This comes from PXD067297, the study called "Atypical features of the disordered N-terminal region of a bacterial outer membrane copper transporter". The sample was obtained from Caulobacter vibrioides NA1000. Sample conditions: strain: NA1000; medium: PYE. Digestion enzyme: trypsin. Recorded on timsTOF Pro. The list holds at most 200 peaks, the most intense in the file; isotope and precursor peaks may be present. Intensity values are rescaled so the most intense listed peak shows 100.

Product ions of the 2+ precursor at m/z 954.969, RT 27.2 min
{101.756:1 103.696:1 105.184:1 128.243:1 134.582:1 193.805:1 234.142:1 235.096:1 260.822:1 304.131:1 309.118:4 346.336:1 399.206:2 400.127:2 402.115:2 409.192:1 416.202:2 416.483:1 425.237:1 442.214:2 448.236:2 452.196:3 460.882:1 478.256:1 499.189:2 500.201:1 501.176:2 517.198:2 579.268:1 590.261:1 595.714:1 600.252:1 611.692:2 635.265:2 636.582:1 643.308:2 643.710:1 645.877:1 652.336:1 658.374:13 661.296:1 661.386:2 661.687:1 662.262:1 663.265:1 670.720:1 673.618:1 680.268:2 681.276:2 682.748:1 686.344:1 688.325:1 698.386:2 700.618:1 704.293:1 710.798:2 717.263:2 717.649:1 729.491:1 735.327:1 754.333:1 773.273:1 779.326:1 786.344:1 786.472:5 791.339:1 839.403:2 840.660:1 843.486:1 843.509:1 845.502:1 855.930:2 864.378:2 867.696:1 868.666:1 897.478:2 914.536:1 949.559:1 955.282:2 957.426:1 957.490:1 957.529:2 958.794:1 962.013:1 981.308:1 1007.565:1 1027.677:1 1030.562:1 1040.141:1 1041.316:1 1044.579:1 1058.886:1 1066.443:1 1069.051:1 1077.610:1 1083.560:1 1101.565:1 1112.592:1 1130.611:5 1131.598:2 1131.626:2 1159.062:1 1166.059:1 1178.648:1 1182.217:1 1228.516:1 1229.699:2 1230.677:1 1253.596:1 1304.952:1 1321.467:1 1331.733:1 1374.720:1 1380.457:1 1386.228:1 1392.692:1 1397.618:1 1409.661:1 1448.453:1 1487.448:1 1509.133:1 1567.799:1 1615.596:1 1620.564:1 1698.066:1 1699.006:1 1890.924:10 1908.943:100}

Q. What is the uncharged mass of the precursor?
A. The neutral mass is 1907.923 Da, from (m/z − 1.00728) × 2.

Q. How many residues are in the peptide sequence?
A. Length: 18 residues.

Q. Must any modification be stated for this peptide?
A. Yes; carbamidomethylation on C4.

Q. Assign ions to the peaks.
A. y(6) 658.37, y(7) 786.47, y(11) 1130.61, b(4)-H2O 400.13, y(4) 448.24, b(5) 517.20, b(5)-H2O 499.19, b(6) 680.27, b(7) 779.33, y(8) 843.49, y(9) 914.54, y(2) 234.14, y(11)-H2O 1112.59, b(10) 1066.44, b(6)-H2O 662.26, y(13)-H2O 1374.72

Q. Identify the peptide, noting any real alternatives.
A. EAGC[Carbamidomethyl]VYVTDAGKPIVDSK
Estimated probability: 0.99
Close rivals: -